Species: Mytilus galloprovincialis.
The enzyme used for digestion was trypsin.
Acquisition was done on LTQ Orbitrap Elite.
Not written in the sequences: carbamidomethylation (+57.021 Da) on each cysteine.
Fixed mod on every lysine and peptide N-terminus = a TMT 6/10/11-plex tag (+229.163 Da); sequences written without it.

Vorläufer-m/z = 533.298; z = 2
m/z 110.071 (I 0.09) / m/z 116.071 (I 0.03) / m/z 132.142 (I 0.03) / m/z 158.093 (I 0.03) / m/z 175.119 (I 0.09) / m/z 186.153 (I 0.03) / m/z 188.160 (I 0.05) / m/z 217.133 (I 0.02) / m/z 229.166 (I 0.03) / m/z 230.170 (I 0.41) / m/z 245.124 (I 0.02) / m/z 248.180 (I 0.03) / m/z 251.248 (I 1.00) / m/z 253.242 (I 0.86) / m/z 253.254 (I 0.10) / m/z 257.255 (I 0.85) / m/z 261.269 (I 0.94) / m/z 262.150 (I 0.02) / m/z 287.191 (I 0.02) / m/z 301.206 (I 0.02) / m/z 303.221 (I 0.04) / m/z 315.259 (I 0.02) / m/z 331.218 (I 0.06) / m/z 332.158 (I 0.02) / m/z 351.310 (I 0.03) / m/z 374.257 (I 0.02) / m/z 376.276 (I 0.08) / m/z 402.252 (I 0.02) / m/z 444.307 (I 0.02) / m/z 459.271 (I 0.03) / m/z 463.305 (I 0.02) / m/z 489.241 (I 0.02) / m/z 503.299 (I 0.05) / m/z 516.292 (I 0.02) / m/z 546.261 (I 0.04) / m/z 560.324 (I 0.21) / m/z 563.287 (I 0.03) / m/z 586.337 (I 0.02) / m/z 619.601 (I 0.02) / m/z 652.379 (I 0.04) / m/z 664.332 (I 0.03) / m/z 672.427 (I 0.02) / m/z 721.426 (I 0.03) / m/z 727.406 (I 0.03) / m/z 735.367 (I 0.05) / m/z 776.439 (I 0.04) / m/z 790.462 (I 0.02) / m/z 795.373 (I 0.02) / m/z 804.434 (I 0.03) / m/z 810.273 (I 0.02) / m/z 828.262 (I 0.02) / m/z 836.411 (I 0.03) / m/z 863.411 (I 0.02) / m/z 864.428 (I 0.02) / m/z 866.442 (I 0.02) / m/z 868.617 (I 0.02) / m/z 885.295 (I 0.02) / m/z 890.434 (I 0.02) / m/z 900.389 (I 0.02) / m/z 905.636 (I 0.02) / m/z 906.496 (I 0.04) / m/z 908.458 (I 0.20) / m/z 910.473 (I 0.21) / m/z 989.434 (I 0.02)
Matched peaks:
y1 175.119
y2 262.150
y5 563.287
y6 664.332
y7 735.367
b1 331.218
b2 402.252
b3 503.299
b4 560.324
b6 804.434
y1-NH3 158.093
y2-NH3 245.124
y4-NH3 489.241
y5-NH3 546.261
a1 303.221
a2 374.257
a6 776.439
intact tag 230.170
Interpretation: TATGPFSR (prob. 0.90)
Modifications: only the fixed ones; Calculated monoisotopic mass: 1064.5817 Da; Explained intensity: 18%; Species: Mytilus galloprovincialis; Observed mass: 1064.581 Da